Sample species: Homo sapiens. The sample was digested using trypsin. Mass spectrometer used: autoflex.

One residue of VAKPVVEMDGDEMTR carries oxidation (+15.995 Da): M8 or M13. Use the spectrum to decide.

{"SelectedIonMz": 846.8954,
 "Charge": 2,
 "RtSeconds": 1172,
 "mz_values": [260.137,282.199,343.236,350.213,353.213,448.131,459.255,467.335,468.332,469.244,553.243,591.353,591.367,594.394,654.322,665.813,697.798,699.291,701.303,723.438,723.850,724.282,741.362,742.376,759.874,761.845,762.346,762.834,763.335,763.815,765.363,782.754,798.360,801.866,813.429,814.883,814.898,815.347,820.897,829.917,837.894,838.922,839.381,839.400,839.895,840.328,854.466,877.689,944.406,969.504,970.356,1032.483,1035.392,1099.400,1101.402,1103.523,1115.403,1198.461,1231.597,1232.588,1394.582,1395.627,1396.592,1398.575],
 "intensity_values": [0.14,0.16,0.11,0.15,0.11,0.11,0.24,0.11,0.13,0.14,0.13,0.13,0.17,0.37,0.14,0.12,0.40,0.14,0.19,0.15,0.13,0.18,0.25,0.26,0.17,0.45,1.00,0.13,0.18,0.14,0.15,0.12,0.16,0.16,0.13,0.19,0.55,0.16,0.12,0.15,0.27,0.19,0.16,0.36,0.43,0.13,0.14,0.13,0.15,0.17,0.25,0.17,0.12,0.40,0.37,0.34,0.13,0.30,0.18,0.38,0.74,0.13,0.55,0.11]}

M13 is the site: VAKPVVEMDGDEM[Oxidation]TR. The assignment to M13 agrees with y6 at 724.282, b8 at 854.466 and b9 at 969.504, while the assignment to M8 does not.

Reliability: high
Peak assignments: [(724.28, "y6"), (970.36, "y8"), (1099.40, "y9"), (1198.46, "y10"), (1394.58, "y12"), (697.80, "y12(2+)"), (761.85, "y13(2+)"), (594.39, "b6"), (723.44, "b7"), (854.47, "b8"), (969.50, "b9"), (353.21, "b7-18(2+)"), (814.90, "p-64(2+)"), (837.89, "p-18(2+)")]